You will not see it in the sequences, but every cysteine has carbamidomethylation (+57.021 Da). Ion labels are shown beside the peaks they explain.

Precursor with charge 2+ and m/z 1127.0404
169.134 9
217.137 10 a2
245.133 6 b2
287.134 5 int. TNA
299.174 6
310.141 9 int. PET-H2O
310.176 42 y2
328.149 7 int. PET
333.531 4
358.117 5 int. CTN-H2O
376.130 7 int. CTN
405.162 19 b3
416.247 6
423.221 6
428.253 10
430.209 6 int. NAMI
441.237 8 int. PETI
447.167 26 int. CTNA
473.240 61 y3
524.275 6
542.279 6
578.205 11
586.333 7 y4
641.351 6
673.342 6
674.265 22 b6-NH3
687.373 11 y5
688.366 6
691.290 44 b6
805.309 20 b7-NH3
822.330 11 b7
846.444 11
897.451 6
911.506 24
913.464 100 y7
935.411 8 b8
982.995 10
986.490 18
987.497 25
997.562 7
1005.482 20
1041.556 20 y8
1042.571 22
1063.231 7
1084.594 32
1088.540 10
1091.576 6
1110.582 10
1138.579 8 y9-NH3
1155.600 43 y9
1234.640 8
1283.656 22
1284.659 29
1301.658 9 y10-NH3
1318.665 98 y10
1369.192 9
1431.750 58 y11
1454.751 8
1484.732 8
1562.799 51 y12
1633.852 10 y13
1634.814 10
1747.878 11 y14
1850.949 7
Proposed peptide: LMCTNAMIYNKPETIYYK (99%)
Modifications: only the fixed ones | Molecular formula: C101H157N23O29S3 | Source protein: Bromodomain-containing protein 7 (BRD7, Q9NPI1) | Residues: 202-219

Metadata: The sample is from Homo sapiens. Proteins were proteolysed with trypsin. The data were collected using HCD fragmentation.